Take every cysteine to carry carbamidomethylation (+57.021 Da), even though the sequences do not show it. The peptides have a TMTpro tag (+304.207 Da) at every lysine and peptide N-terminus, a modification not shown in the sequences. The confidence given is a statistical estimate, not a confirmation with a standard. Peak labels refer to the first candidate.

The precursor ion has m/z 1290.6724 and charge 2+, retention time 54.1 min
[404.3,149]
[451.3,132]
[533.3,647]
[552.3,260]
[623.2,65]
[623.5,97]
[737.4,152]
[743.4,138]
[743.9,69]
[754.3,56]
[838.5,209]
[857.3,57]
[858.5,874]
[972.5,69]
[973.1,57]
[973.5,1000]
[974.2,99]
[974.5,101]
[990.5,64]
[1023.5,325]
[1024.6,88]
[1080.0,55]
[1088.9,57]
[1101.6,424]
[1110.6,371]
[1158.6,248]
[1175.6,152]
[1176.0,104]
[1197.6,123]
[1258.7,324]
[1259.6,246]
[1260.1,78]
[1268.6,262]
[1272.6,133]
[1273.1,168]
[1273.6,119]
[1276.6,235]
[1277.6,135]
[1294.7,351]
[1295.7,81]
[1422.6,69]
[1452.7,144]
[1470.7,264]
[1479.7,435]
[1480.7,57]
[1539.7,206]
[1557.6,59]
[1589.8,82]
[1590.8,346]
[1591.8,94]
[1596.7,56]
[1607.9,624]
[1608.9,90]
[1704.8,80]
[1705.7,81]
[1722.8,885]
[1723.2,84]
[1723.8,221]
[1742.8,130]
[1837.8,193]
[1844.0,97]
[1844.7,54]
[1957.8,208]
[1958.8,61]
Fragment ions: y1+ 451.3, y2+ 552.3, y3+ 623.5, y4+ 737.4, y5+ 838.5, y7+ 1023.5, y8+ 1110.6, y9+ 1197.6, y10+ 1294.7, y12+ 1479.7, y13+ 1607.9, y14+ 1722.8, y15+ 1837.8, y18++ 1088.9, b1+ 404.3, b2+ 533.3, b4+ 743.4, b5+ 858.5, b6+ 973.5, b7+ 1101.6, b8+ 1158.6, b11+ 1470.7, b12+ 1557.6, b14+ 1742.8, b15+ 1844.0, b16+ 1957.8, y10-H2O+ 1276.6, y13-H2O+ 1589.8, y13-NH3+ 1590.8, y14-H2O+ 1704.8, y18-H2O++ 1080.0, b9-H2O+ 1268.6, b11-H2O+ 1452.7, b12-H2O+ 1539.7, b13-H2O+ 1596.7, a9+ 1258.7, y7+ 13C 1024.6, y10+ 13C 1295.7, y12+ 13C 1480.7, y13-NH3+ 13C 1591.8, y13+ 13C 1608.9, y14-H2O+ 13C 1705.7, b16+ 13C 1958.8
Plausible peptides:
  VEPLDDQGQPSSGQTNATK (confidence 0.99)
Precursor mass error: -0.8 ppm | Bonds covered: 16 of 18 | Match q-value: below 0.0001 | Protein: Branched-chain amino acid ABC transporter, amino acid-binding protein (KY5_1964, A0A291Q5U5) | Organism: Streptomyces formicae | Measured neutral mass: 2579.330 Da

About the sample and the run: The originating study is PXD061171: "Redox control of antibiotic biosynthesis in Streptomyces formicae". Sample organism: Streptomyces formicae. The protein sample was treated with trypsin for digestion. Mass spectrometer: Orbitrap Eclipse. Fragmentation method: CID. Fragment m/z values are accurate only to about 0.5.